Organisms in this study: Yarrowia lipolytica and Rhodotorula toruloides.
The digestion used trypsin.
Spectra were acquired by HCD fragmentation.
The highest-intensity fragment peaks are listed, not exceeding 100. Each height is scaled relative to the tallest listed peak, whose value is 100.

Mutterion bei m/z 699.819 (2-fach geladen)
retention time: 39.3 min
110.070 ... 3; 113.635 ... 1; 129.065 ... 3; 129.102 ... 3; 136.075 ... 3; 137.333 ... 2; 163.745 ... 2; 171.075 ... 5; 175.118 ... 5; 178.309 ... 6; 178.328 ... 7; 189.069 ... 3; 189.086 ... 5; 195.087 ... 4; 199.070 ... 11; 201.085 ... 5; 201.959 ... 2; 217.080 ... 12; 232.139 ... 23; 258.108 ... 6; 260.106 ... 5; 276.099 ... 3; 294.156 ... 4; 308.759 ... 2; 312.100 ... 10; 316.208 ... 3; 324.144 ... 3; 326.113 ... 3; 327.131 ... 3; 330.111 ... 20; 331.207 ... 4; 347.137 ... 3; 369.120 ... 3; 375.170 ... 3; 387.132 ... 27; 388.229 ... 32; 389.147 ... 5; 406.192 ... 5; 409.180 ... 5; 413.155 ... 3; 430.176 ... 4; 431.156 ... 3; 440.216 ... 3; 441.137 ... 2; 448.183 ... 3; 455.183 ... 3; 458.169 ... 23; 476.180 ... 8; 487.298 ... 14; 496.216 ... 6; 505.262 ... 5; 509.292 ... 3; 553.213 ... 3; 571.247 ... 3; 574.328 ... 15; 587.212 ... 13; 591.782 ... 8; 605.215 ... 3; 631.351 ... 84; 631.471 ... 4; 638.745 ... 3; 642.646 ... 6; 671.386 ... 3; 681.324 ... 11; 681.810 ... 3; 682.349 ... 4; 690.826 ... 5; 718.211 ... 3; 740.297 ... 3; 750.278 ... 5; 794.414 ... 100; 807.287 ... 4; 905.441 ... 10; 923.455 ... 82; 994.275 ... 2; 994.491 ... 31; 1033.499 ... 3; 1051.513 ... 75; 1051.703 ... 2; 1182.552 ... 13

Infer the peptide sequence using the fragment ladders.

A precursor at m/z 699.819 with charge 2+ means a neutral mass of 1397.623 Da.

The y ions, taken from the C-terminus, build up from water plus a proton (19.018):
y1 175.118: +156.100 = R
y2 232.139: +57.021 = G
y3 331.207: +99.068 = V
y4 388.229: +57.022 = G
y5 487.298: +99.069 = V
y6 574.328: +87.030 = S
y7 631.351: +57.023 = G
y8 794.414: +163.063 = Y
y9 923.455: +129.041 = E
y10 994.491: +71.036 = A
y11 1051.513: +57.022 = G
y12 1182.552: +131.039 = M
Delta (MH+ - last y): 216.08 = a gap that may be D + T, or E + S (this step gives no order)

From the N-terminus, the b series, with one proton (1.007) as its origin:
b2 217.080: +216.073 = a gap that may be D + T, or E + S (this step gives no order)
b ion 476.180: +259.100 = a gap that may be M + Q (this step gives no order)
b ion 605.215: +129.035 = E

Sequence with mass gaps: [216.073]MGAEYGSVGVGR.

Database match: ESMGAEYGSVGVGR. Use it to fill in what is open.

The gap of 216.073 is ES, calculated 216.075.
The peptide's calculated mass is 1397.625 Da.

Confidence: almost certain
Fragment matches: 175.118 = y1; 232.139 = y2; 331.207 = y3; 388.229 = y4; 487.298 = y5; 574.328 = y6; 631.351 = y7; 794.414 = y8; 923.455 = y9; 994.491 = y10; 1051.513 = y11; 1182.552 = y12; 591.782 = y12++; 217.080 = b2; 476.180 = b5; 605.215 = b6; 905.441 = y9-H2O; 1033.499 = y11-H2O; 199.070 = b2-H2O; 330.111 = b3-H2O; 387.132 = b4-H2O; 458.169 = b5-H2O; 587.212 = b6-H2O; 750.278 = b7-H2O; 807.287 = b8-H2O; 189.086 = a2; 448.183 = a5; 129.065 = int. GA; 189.069 = int. MG; 201.085 = int. AE; 258.108 = int. GAE; 260.106 = int. MGA; 276.099 = int. SMG; 347.137 = int. SMGA; 389.147 = int. MGAE; 136.075 = imm(Y)